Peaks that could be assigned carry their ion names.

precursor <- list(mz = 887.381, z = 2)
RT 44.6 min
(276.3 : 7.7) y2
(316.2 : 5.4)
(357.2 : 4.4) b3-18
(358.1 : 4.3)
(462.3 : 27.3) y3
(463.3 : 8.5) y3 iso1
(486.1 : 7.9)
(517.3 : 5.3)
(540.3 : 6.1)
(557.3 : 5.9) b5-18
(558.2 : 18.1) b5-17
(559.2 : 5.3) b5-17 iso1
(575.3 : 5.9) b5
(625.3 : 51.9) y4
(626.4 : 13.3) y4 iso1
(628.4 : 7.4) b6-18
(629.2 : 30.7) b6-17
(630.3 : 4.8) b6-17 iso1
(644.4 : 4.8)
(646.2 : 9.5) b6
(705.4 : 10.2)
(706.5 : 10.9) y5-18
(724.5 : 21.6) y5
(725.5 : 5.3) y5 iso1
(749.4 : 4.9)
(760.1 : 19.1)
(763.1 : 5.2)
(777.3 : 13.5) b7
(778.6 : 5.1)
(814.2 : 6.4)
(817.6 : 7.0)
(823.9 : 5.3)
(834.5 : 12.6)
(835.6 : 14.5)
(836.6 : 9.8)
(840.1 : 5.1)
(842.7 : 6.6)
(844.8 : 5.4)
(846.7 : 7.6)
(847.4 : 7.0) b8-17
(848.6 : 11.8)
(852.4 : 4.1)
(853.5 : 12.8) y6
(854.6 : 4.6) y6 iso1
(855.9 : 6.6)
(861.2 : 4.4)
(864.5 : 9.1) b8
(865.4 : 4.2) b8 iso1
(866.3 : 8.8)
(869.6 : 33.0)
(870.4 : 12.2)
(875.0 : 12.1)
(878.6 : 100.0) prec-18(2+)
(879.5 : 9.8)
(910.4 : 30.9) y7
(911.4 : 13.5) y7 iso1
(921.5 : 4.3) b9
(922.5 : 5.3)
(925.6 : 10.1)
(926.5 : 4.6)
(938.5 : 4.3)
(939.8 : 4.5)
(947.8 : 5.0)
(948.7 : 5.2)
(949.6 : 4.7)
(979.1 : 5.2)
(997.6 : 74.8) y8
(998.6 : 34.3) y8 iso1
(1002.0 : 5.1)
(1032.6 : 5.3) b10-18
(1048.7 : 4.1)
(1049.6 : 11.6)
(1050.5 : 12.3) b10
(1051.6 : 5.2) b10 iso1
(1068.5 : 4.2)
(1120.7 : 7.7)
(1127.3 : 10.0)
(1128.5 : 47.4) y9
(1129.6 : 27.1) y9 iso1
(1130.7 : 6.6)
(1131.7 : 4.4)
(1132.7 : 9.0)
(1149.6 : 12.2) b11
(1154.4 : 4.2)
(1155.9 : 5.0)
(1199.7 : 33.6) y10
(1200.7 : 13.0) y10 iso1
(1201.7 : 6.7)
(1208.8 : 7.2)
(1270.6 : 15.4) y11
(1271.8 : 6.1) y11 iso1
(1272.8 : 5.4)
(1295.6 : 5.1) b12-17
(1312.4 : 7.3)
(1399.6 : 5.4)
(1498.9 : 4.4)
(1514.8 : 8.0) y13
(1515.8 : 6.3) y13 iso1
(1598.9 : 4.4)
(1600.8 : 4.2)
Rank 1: QMDEAAMSGEVYWTR
How sure: confident, 99%
Also possible: none
PTMs: none | Calculated monoisotopic mass: 1772.7498 Da | Share of listed intensity explained: 64% | Organism: Trypanosoma brucei | Order not fixed by the main ion series: Q1-M2, D3-E4, T14-R15

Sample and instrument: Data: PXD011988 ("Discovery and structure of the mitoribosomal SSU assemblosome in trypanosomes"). The sample was sourced from Trypanosoma brucei brucei TREU927. Sample details: strain: TREU927; material: affinity-purified mitoribosomal small subunit assembly intermediate. Digestion of the proteins employed trypsin. Instrument used: LTQ Orbitrap Elite. The fragment scans are low resolution (about ±0.5 m/z).